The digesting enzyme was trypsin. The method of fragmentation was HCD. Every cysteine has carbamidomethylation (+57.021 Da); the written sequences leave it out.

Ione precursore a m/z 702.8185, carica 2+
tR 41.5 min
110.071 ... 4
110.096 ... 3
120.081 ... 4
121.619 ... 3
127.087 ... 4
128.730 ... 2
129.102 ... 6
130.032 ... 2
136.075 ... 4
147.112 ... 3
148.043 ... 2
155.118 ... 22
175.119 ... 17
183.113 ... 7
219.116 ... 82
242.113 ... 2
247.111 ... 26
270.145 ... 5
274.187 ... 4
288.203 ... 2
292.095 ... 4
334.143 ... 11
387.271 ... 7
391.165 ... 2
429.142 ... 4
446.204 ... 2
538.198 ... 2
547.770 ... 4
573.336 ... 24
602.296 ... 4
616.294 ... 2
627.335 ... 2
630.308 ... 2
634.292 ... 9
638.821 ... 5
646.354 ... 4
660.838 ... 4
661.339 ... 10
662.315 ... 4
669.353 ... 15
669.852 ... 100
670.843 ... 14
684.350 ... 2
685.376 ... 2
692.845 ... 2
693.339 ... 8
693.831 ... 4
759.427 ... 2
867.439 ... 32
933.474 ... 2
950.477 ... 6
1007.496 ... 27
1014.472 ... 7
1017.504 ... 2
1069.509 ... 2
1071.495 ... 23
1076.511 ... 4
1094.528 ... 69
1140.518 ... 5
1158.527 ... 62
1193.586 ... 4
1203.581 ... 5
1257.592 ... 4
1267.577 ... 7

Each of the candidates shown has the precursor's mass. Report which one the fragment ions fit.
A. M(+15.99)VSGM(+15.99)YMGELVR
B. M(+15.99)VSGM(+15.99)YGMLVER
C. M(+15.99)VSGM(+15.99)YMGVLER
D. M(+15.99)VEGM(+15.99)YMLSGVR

Answer: A

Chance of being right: 0.99
Peak identities: 175.12 = y1+ | 274.19 = y2+ | 387.27 = y3+ | 573.34 = y5+ | 867.44 = y7+ | 1014.47 = y8+ | 1071.50 = y9+ | 1158.53 = y10+ | 1257.59 = y11+ | 247.11 = b2+ | 334.14 = b3+ | 391.17 = b4+ | 538.20 = b5+ | 950.48 = y8-CH4SO+ | 1007.50 = y9-CH4SO+ | 1094.53 = y10-CH4SO+ | 1140.52 = y10-H2O+ | 183.11 = b2-CH4SO+ | 270.15 = b3-CH4SO+ | 219.12 = a2+ | 292.10 = int. SGM(+15.99) | 136.08 = immonium Y